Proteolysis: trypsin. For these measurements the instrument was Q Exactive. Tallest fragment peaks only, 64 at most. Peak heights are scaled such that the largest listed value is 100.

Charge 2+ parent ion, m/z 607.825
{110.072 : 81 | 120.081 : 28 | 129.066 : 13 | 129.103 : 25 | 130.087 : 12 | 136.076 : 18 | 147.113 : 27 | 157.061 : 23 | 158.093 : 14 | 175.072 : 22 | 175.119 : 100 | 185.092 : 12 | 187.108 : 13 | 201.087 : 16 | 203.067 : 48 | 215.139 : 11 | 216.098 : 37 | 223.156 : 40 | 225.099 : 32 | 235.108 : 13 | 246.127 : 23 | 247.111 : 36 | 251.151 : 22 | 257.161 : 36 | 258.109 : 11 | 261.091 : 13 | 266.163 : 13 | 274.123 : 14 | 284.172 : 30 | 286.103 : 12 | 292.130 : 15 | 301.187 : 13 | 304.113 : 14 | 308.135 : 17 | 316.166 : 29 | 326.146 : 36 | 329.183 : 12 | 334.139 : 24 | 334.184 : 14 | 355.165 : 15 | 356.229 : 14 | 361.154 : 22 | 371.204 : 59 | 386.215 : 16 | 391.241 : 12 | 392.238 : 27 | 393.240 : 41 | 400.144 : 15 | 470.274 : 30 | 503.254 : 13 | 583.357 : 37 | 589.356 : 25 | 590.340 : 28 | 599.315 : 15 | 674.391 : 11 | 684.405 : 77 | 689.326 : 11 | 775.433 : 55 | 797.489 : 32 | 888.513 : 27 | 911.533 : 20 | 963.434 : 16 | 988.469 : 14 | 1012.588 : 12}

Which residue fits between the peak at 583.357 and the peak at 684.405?
Spacing 101.048 -> threonine (T), residue mass 101.048.

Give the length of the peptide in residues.
Peptide length = 11 residues.

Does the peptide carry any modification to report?
No reportable modification.

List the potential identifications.
SDTNLTLVSHK 99%

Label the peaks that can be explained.
147.113 y1, 284.172 y2, 371.204 y3, 470.274 y4, 583.357 y5, 684.405 y6, 797.489 y7, 911.533 y8, 1012.588 y9, 203.067 b2, 304.113 b3, 129.103 y1-H2O, 130.087 y1-NH3, 266.163 y2-H2O, 286.103 b3-H2O, 400.144 b4-H2O, 175.072 a2, 599.315 precursor-NH3(2+), 329.183 internal-TNL, 110.072 imm H

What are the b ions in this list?
b2 and b3.

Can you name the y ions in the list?
y1, y2, y3, y4, y5, y6, y7, y8 and y9.

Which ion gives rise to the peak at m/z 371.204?
m/z 371.204 is y3: the last 3 residues (SHK), charge 1+.

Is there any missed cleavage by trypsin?
There are none.